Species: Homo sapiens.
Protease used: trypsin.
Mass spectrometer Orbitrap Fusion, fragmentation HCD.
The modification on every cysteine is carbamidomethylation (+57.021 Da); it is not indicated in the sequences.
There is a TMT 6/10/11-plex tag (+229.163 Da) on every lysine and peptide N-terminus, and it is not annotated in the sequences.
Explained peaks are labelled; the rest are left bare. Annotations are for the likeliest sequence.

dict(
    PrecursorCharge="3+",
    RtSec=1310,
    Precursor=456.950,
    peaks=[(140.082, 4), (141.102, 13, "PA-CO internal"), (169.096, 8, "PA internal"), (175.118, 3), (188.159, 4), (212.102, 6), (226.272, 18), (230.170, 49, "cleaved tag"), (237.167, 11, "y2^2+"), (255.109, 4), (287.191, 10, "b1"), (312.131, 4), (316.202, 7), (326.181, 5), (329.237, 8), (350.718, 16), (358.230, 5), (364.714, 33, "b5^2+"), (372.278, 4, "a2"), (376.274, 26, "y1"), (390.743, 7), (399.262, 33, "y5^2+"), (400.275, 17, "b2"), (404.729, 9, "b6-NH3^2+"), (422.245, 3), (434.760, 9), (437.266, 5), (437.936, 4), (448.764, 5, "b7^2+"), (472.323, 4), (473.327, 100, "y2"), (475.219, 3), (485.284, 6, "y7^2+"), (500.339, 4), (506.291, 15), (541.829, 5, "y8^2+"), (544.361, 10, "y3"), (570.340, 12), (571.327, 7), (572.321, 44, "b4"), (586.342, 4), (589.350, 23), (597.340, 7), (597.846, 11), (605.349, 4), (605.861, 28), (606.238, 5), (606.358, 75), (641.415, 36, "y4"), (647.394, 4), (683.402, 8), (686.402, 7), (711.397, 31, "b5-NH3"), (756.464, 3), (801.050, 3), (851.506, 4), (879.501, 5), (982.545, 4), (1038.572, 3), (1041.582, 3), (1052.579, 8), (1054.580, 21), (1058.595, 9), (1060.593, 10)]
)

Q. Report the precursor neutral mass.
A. 1367.828 Da = 3 × (m/z − 1.00728).

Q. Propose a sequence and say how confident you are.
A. GLGDRPAPK (99%)

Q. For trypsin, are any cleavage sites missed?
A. It has none.

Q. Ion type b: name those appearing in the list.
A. b1, b2, b4, b5 and b7.

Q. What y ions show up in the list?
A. y1, y2, y3, y4, y5, y7 and y8.